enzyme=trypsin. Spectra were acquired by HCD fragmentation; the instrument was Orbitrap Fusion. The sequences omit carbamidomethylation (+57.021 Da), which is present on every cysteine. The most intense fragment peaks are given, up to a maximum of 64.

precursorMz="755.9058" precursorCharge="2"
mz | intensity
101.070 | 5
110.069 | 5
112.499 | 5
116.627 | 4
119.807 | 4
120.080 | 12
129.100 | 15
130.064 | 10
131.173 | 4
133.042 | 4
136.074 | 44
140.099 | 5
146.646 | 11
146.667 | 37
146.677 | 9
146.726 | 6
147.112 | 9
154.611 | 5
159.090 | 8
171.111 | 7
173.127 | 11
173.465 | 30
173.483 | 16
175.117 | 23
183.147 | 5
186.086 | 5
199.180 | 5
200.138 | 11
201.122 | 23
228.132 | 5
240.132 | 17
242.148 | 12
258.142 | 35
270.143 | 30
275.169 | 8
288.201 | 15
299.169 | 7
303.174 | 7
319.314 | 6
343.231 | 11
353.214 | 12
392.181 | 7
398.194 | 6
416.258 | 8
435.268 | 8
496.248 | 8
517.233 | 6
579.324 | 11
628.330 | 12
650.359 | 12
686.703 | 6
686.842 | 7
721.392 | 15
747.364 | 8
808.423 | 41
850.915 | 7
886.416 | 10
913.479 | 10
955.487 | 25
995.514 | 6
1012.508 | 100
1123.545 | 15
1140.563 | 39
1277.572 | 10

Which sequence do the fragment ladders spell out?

The precursor at m/z 755.9058 with charge 2+ has a neutral mass of 1509.797 Da.

From the C-terminus, the y series, with water plus one proton (19.018) as its origin:
y1 175.117: +156.099 = R
y2 303.174: +128.057 = Q
y3 416.258: +113.084 = L/I
y4 579.324: +163.066 = Y
y5 650.359: +71.035 = A
y6 721.392: +71.033 = A
y7 808.423: +87.031 = S
y8 955.487: +147.064 = F
y9 1012.508: +57.021 = G
y10 1140.563: +128.055 = Q
Last y ion to MH+: 370.24 = an unresolved gap

b series | from N-terminus | start H+ (1.007):
b2 171.111: +170.104 = possibly A + V, or G + L/I
b3 258.142: +87.031 = S

From b 258.142, y 1140.563 and the neutral mass: 113.11 = L/I

Together the steps give <170.104>SLQGFSAAYLQR, with each open stretch written as its mass. L = Leu or Ile.

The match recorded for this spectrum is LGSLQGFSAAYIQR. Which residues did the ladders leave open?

170.104 = LG (calculated 170.106)
The peptide's calculated mass is 1509.794 Da.

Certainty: almost certain, 99%
Explained peaks: {"175.117": "y1", "303.174": "y2", "416.258": "y3", "579.324": "y4", "650.359": "y5", "721.392": "y6", "808.423": "y7", "955.487": "y8", "1012.508": "y9", "1140.563": "y10", "171.111": "b2", "258.142": "b3", "1123.545": "y10-17", "240.132": "b3-18", "353.214": "b4-18", "173.127": "int(SL-28)", "186.086": "int(QG)", "201.122": "int(SL)", "242.148": "int(LQ)", "299.169": "int(LQG)", "101.070": "Q immonium", "120.080": "F immonium", "136.074": "Y immonium"}